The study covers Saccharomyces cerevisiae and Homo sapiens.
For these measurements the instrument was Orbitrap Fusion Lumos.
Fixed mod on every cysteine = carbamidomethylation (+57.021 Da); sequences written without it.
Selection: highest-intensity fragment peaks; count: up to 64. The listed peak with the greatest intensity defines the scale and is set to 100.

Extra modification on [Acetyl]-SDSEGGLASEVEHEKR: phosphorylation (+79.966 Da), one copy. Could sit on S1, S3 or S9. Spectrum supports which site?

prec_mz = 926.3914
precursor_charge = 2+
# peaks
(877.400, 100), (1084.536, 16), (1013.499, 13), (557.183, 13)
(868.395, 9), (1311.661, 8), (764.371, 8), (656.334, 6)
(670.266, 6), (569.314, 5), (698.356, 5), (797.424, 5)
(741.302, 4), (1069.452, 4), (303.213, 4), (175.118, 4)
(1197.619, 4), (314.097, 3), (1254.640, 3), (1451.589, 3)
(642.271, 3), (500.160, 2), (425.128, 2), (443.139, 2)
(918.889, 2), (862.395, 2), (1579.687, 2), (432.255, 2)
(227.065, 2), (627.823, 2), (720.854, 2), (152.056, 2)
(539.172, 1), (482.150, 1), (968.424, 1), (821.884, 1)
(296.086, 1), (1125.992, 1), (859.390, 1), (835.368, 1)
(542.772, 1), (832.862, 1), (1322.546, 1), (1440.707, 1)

The modification is located at S1, i.e. [Acetyl]-S[Phospho]DSEGGLASEVEHEKR. S1, not S3, is consistent with y14(2+) at 764.371 and y15(2+) at 821.884. There is a fit between y8 at 1013.499, y9 at 1084.536 and y12 at 1311.661 and S1, and none between y8 at 1013.499, y9 at 1084.536 and y12 at 1311.661 and S9.

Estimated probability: 98%
Fragment assignments: y1 175.118 | b2-H3PO4 227.065 | y2 303.213 | b3-H3PO4 314.097 | y3 432.255 | b4-H3PO4 443.139 | b5-H3PO4 500.160 | y9(2+) 542.772 | b6-H3PO4 557.183 | y4 569.314 | y11(2+) 627.823 | y12(2+) 656.334 | b7-H3PO4 670.266 | y5 698.356 | y13(2+) 720.854 | b8-H3PO4 741.302 | y14(2+) 764.371 | y6 797.424 | y15(2+) 821.884 | parent-H3PO4(2+) 877.400 | y8 1013.499 | y9 1084.536 | y10 1197.619 | y11 1254.640 | y12 1311.661 | b13-H3PO4 1322.546 | y13 1440.707 | b14-H3PO4 1451.589 | b15-H3PO4 1579.687